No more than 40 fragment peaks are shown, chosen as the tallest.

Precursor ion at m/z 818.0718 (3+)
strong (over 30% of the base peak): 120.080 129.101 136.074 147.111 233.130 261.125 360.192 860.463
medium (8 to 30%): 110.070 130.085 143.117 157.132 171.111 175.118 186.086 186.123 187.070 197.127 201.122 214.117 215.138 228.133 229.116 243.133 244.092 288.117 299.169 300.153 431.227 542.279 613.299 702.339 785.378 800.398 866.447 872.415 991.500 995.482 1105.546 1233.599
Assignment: M[+15.9949]LVAN[+0.9840]GVTSVTEGANMPTTLEATK (fairly confident)
Molecular formula: C102H174N26O39S2; Calculated monoisotopic mass: 2451.1873 Da; Intensity explained: 54%; Bond coverage: 9 of 23; Precursor neutral mass: 2451.194 Da; Order taken from the database: M1-L2, N5-V7, T8-E12, G13-A14, P17-T23
Fragment annotation:
  129.101 y1-H2O
  130.085 y1-NH3
  147.111 y1
  197.127 b2-CH4SO
  233.130 a2
  244.092 internal AN[+0.9840]G
  261.125 b2
  288.117 internal TEG
  300.153 internal PTT
  360.192 b3
  431.227 b4
  542.279 internal PTTLE
  702.339 b7
  785.378 b8-H2O
  860.463 y8
  872.415 b9-H2O
  991.500 y9
  1105.546 y10
  1233.599 y12

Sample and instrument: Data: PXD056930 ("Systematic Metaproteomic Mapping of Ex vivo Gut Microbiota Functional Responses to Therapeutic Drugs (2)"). Experimental condition: organism: human gut metagenome; material: feces (ex vivo cultured gut microbiota). Cleavage enzyme: trypsin. Instrument used: Orbitrap Exploris 480. Fragmentation used: HCD.